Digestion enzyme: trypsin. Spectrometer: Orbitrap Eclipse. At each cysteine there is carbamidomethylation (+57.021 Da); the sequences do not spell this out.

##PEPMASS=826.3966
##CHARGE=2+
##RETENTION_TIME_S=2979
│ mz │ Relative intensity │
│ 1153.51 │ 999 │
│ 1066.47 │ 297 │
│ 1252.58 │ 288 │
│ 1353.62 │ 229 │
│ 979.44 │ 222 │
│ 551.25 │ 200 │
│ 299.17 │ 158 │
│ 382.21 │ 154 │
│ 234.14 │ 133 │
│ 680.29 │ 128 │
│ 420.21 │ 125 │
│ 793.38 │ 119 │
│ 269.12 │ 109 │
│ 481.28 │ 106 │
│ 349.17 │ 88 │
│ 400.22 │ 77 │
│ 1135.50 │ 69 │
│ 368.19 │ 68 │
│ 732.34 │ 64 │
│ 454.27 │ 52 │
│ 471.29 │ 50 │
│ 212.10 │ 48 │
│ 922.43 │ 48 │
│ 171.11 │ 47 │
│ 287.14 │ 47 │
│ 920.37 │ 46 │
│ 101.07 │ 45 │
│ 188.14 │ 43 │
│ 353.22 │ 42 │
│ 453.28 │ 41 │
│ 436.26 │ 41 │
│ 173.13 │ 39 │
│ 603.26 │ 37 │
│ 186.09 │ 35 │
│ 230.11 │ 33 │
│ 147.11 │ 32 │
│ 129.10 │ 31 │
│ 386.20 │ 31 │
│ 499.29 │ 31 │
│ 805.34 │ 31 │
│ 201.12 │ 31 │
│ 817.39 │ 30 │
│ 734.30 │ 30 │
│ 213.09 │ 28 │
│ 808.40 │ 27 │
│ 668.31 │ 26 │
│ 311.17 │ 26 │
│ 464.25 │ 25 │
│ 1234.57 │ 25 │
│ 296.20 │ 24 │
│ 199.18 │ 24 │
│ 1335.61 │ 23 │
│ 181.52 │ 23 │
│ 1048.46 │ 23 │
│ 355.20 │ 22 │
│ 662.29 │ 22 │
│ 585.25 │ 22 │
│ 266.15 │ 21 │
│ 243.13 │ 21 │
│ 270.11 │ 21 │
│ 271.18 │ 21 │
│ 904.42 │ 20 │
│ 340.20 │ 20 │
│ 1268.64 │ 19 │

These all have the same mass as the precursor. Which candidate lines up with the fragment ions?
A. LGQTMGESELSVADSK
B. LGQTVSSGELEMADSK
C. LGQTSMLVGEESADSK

B, i.e. LGQTVSSGELEMADSK. For the b and y ions, the match counts are 9 for A, 17 for B and 9 for C.

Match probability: 99%
Fragment ions:
- y1, 147.11
- y2, 234.14
- y3, 349.17
- y4, 420.21
- y5, 551.25
- y6, 680.29
- y7, 793.38
- y8, 922.43
- y9, 979.44
- y10, 1066.47
- y11, 1153.51
- y12, 1252.58
- y13, 1353.62
- b2, 171.11
- b3, 299.17
- b4, 400.22
- b5, 499.29
- y1-H2O, 129.10
- y6-H2O, 662.29
- y10-H2O, 1048.46
- y11-H2O, 1135.50
- y12-H2O, 1234.57
- y13-H2O, 1335.61
- y13-H2O^2+, 668.31
- y14-H2O^2+, 732.34
- b4-H2O, 382.21
- b5-H2O, 481.28
- a3, 271.18
- a5, 471.29
- precursor-H2O^2+, 817.39
- internal-TV-CO, 173.13
- internal-GQ, 186.09
- internal-TV, 201.12
- internal-QT-H2O, 212.10
- internal-QT, 230.11
- internal-EL, 243.13
- internal-GQT-H2O, 269.12
- internal-GQT, 287.14
- internal-GQTV, 386.20
- imm. Q, 101.07